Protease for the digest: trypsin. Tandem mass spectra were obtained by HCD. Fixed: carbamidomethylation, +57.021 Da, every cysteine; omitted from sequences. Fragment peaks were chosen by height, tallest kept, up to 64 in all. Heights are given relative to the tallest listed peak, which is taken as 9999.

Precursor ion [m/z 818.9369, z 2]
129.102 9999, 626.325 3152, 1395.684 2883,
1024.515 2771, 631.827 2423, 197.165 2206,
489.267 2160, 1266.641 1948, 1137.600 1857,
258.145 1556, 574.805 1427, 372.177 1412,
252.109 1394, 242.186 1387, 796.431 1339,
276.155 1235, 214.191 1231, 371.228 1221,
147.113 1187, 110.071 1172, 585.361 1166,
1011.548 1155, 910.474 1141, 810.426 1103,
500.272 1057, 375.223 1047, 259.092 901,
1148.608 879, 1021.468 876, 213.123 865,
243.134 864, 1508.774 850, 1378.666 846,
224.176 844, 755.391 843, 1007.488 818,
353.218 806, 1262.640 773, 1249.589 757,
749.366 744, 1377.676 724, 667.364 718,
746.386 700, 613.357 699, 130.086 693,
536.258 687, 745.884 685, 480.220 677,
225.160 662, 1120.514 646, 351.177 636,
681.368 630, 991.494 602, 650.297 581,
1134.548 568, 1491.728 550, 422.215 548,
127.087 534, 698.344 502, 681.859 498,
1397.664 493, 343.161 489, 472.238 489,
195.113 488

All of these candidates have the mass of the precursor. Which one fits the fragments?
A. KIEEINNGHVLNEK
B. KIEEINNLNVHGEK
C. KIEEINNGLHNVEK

C, sequence KIEEINNGLHNVEK. Number of matched b and y ions: 16 for A, 16 for B and 24 for C.

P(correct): 99%
Identified fragments: 110.071 (Imm-H) | 129.102 (y1-H2O) | 130.086 (y1-NH3) | 147.113 (y1) | 214.191 (a2) | 224.176 (b2-H2O) | 225.160 (b2-NH3) | 242.186 (b2) | 243.134 (IE internal) | 252.109 (HN internal) | 258.145 (y2-H2O) | 259.092 (EE internal) | 276.155 (y2) | 343.161 (NVE internal) | 351.177 (HNV internal) | 353.218 (b3-H2O) | 371.228 (b3) | 372.177 (IEE internal) | 375.223 (y3) | 422.215 (NGLH internal) | 472.238 (y4-NH3) | 480.220 (HNVE internal) | 489.267 (y4) | 500.272 (b4) | 574.805 (b10^2+) | 585.361 (a5) | 613.357 (b5) | 626.325 (y5) | 631.827 (b11^2+) | 681.368 (b12^2+) | 698.344 (y12^2+) | 745.884 (b13^2+) | 746.386 (b13^2+ isotope) | 796.431 (y7) | 810.426 (parent-NH3^2+) | 910.474 (y8) | 1007.488 (y9-NH3) | 1011.548 (b9) | 1024.515 (y9) | 1137.600 (y10) | 1148.608 (b10) | 1262.640 (b11) | 1266.641 (y11) | 1377.676 (y12-H2O) | 1378.666 (y12-NH3) | 1395.684 (y12) | 1508.774 (y13)